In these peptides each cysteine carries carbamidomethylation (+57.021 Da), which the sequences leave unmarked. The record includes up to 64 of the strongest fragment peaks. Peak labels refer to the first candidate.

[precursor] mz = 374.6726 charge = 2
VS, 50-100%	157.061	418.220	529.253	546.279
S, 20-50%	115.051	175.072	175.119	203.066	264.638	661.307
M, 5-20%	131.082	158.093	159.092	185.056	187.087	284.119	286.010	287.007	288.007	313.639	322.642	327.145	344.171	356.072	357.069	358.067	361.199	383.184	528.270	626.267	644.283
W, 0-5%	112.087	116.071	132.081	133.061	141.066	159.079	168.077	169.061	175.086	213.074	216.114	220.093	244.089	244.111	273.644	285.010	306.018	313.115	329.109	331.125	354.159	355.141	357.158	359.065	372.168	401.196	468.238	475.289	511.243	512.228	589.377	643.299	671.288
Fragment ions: {"175.119": "y1", "361.199": "y2", "418.220": "y3", "546.279": "y4", "273.644": "y4^2", "661.307": "y5", "203.066": "b2", "331.125": "b3", "158.093": "y1-NH3", "344.171": "y2-NH3", "401.196": "y3-NH3", "528.270": "y4-H2O", "529.253": "y4-NH3", "643.299": "y5-H2O", "644.283": "y5-NH3", "322.642": "y5-NH3^2", "185.056": "b2-H2O", "313.115": "b3-H2O", "175.072": "a2", "216.114": "GW-CO internal", "244.111": "GW internal", "372.168": "QGW internal", "112.087": "imm(R-NH3)", "159.092": "imm(W)"}
ID: SDQGWR (confidence 0.99)
PTMs: none | Theoretical neutral mass: 747.3300 Da | Precursor mass error: +0.9 ppm | Intensity explained: 65% | Bonds covered: 5 of 5 | Taxon: Homo sapiens | Observed mass: 747.331 Da | Order taken from the database: none

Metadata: The biological source of the sample is Homo sapiens. Peptides were generated by digestion with trypsin. Fragmentation method: HCD.